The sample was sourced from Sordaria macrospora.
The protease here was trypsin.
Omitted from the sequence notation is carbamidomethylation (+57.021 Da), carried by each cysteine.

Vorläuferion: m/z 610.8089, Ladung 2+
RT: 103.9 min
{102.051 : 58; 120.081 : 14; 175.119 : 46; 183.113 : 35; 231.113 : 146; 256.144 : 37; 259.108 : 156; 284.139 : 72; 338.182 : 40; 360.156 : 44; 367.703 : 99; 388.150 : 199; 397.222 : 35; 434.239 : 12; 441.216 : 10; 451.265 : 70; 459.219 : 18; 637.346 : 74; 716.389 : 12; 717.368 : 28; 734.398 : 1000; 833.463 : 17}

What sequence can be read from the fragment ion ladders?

With m/z 610.8089 and charge 2+, the precursor has a neutral mass of 1219.603 Da.

Starting from water plus a proton (19.018), the y series reads from the C-terminus:
y1 175.119: +156.101 = R
y2 338.182: +163.063 = Y
y3 451.265: +113.083 = L/I
y4 637.346: +186.081 = W
y5 734.398: +97.052 = P
y6 833.463: +99.065 = V
What is left from the last y ion to MH+: 387.15 = a gap (residues unknown)

b-ion series, N-terminus onward, starting at 1.007 (a proton):
b2 259.108: +258.101 = tentatively E + E
b3 388.150: +129.042 = E

These singly charged ions give only part of the sequence: [258.101 Da]EVPWLYR. Each L may be isoleucine.

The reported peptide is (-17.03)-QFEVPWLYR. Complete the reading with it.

258.101 = (-17.03)-QF (calculated 258.100)
Total: 1219.603 Da calculated, 1219.603 Da from the precursor.

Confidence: confident
Ion assignments:
y1	175.119
y2	338.182
y3	451.265
y4	637.346
y5	734.398
y5^2+	367.703
y6	833.463
b2	259.108
b3	388.150
y3-NH3	434.239
y5-NH3	717.368
a2	231.113
a3	360.156
internal PW-CO	256.144
internal PW	284.139
internal PWL	397.222
immonium F	120.081